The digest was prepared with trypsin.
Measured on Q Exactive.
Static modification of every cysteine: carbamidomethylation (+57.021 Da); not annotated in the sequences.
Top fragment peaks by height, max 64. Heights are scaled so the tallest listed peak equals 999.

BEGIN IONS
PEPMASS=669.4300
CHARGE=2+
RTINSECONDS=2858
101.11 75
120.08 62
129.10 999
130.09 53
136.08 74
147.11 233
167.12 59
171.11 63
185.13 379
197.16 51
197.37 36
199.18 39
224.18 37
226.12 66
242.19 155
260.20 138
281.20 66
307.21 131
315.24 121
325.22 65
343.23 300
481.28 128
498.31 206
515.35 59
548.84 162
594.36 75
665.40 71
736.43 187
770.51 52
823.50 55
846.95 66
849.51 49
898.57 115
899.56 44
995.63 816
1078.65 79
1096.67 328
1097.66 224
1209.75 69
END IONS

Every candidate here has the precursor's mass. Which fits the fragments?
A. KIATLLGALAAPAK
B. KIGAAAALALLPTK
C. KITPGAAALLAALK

(C)

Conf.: very strong, 99%
Ions assigned: {"101.11": "a1", "129.10": "y1-H2O", "130.09": "y1-NH3", "147.11": "y1", "185.13": "AL internal", "224.18": "b2-H2O", "226.12": "PGA internal", "242.19": "b2", "260.20": "y2", "315.24": "a3", "325.22": "b3-H2O", "343.23": "b3", "481.28": "PGAAAL internal", "498.31": "y11++", "515.35": "y5", "548.84": "y12++", "770.51": "y8", "823.50": "b9", "898.57": "y10", "995.63": "y11", "1078.65": "b12", "1096.67": "y12", "1209.75": "y13"}